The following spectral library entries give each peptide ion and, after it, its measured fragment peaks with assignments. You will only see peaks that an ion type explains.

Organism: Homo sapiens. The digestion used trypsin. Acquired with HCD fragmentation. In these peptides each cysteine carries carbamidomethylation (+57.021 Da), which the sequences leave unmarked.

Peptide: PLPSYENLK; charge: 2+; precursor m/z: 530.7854
129.102, 22% <y1-H2O>; 130.086, 9% <y1-NH3>; 136.075, 9% <Y immonium>; 147.112, 13% <y1>; 157.097, 6% <int. PS-CO>
183.149, 100% <a2>; 185.092, 9% <int. PS>; 211.144, 26% <b2>; 260.196, 5% <y2>; 330.143, 4% <int. PSY-H2O>
348.154, 4% <int. PSY>; 357.213, 5% <y3-NH3>; 374.239, 13% <y3>; 407.154, 5% <int. YEN>; 425.718, 32% <y7^2>
477.197, 10% <int. PSYE>; 503.282, 7% <y4>; 591.239, 13% <int. PSYEN>; 666.344, 16% <y5>; 704.323, 11% <int. PSYENL>
753.375, 31% <y6>; 832.420, 5% <y7-H2O>; 833.409, 9% <y7-NH3>; 850.428, 90% <y7>; 963.515, 4% <y8>
Certainty: confident

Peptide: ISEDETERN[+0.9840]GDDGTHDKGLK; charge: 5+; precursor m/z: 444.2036
102.055, 66% <E immonium>; 110.071, 37% <H immonium>; 129.102, 88% <y1-H2O>; 130.086, 45% <y1-NH3>; 147.113, 50% <y1>
173.128, 33% <a2>; 183.113, 8% <b2-H2O>; 189.087, 100% <int. SE-CO>; 199.071, 21% <int. SE-H2O>; 201.123, 34% <b2>
217.081, 62% <int. SE>; 227.066, 15% <int. ED-H2O>; 245.076, 20% <int. ED>; 253.092, 7% <int. HD>; 260.196, 6% <y2>
285.827, 6% <y8^3>; 312.155, 9% <b3-H2O>; 314.098, 5% <int. SED-H2O>; 317.218, 19% <y3>; 332.108, 21% <int. SED>
340.197, 12% <y6-H2O^2>; 349.203, 33% <y6^2>; 399.727, 11% <y7^2>; 411.162, 5% <int. DGTH>; 419.232, 18% <y8-H2O^2>
428.237, 53% <y8^2>; 471.895, 8% <y13^3>; 476.745, 12% <y9-H2O^2>; 485.750, 38% <y9^2>; 502.224, 5% <int. TERN[+0.9840]>
514.909, 24% <y14^3>; 548.591, 37% <y15^3>; 560.339, 18% <y5>; 562.770, 5% <y11-H2O^2>; 571.775, 13% <y11^2>
591.605, 10% <y16^3>; 629.287, 5% <y12^2>; 629.948, 33% <y17^3>; 697.398, 13% <y6>
Certainty: confident

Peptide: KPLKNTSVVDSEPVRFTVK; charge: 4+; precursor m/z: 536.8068
102.055, 21% <E immonium>; 120.081, 13% <F immonium>; 129.102, 100% <y1-H2O>; 130.086, 28% <y1-NH3>; 147.113, 37% <y1>
159.113, 14% <int. SV-CO>; 183.149, 16% <int. PL-CO>; 187.108, 12% <int. SV>; 211.144, 9% <int. PL>; 215.103, 10% <int. VD>
226.155, 8% <b2>; 246.181, 9% <y2>; 339.238, 14% <b3>; 423.763, 29% <y7^2>; 434.767, 9% <b8^2>
531.800, 42% <y9^2>; 532.551, 16% <precursor-NH3^4>; 589.314, 57% <y10^2>; 638.848, 80% <y11^2>; 672.710, 34% <y18^3>
688.382, 32% <y12^2>; 731.896, 15% <y13^2>; 732.403, 19% <y13^2 13C>; 769.456, 9% <b7>; 839.445, 13% <y15^2>
846.520, 40% <y7>; 868.527, 10% <b8>; 903.492, 12% <y16^2>; 1062.595, 12% <y9>; 1177.625, 16% <y10>
Certainty: confident